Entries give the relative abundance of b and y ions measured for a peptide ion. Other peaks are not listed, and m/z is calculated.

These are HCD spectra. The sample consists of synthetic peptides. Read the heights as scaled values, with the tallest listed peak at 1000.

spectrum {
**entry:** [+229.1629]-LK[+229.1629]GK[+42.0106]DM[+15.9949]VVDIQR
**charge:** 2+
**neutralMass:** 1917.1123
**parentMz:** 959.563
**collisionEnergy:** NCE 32
|m/z (Th)|relative abundance|Ion|
|---|---|---|
|175.119|340|y1+|
|303.178|70|y2+|
|343.254|130|b1+|
|416.262|1000|y3+|
|531.289|80|y4+|
|595.354|30|b6++|
|630.357|40|y5+|
|644.889|20|b7++|
|694.423|20|b8++|
|700.512|130|b2+|
|729.425|50|y6+|
|751.936|90|b9++|
|757.534|30|b3+|
|788.440|20|y11++|
|808.478|20|b10++|
|872.508|30|b11++|
|876.461|90|y7+|
|1042.666|370|b5+|
|1218.615|10|y10+|
|1502.865|30|b9+|
}

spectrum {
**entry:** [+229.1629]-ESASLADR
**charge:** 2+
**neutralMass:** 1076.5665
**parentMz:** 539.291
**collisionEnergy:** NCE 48
|m/z (Th)|relative abundance|Ion|
|---|---|---|
|175.119|1000|y1+|
|290.146|40|y2+|
|359.213|160|b1+|
|361.183|40|y3+|
|446.245|160|b2+|
|474.267|40|y4+|
|517.282|200|b3+|
|604.314|460|b4+|
|632.336|40|y6+|
|717.398|120|b5+|
|719.368|120|y7+|
|903.462|70|b7+|
}

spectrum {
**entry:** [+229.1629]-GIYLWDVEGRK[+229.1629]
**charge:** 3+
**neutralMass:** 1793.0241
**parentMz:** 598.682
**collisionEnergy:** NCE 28
|m/z (Th)|relative abundance|Ion|
|---|---|---|
|287.192|30|b1+|
|295.203|300|y3++|
|359.724|10|y4++|
|376.276|60|y1+|
|400.276|50|b2+|
|409.258|1000|y5++|
|466.772|20|y6++|
|559.811|10|y7++|
|563.339|60|b3+|
|616.353|10|y8++|
|676.423|90|b4+|
|697.885|30|y9++|
|709.885|20|b10++|
|754.427|20|y10++|
|862.502|10|b5+|
|977.529|200|b6+|
|1205.640|30|b8+|
}

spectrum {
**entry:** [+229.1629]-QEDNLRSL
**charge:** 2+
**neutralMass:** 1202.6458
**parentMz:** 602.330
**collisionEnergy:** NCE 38
|m/z (Th)|relative abundance|Ion|
|---|---|---|
|132.102|183|y1+|
|219.134|317|y2+|
|358.229|350|b1+|
|375.235|100|y3+|
|487.271|333|b2+|
|488.319|133|y4+|
|493.267|783|b6++|
|536.783|283|b7++|
|716.341|1000|b4+|
|829.425|383|b5+|
|846.432|400|y7+|
}

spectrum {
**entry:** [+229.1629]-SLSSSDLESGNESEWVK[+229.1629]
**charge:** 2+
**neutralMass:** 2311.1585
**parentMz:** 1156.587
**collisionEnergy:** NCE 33
|m/z (Th)|relative abundance|Ion|
|---|---|---|
|317.202|270|b1+|
|376.276|1000|y1+|
|430.286|310|b2+|
|475.344|360|y2+|
|517.318|250|b3+|
|604.350|180|b4+|
|661.423|480|y3+|
|691.382|120|b5+|
|790.466|110|y4+|
|806.409|870|b6+|
|877.498|240|y5+|
|919.493|210|b7+|
|1006.541|110|y6+|
|1048.536|420|b8+|
|1120.584|60|y7+|
|1135.568|140|b9+|
|1177.605|140|y8+|
|1192.589|40|b10+|
|1264.637|200|y9+|
|1306.632|50|b11+|
|1393.680|110|y10+|
|1435.675|80|b12+|
|1506.764|140|y11+|
|1522.707|40|b13+|
|1621.791|40|y12+|
|1795.855|30|y14+|
}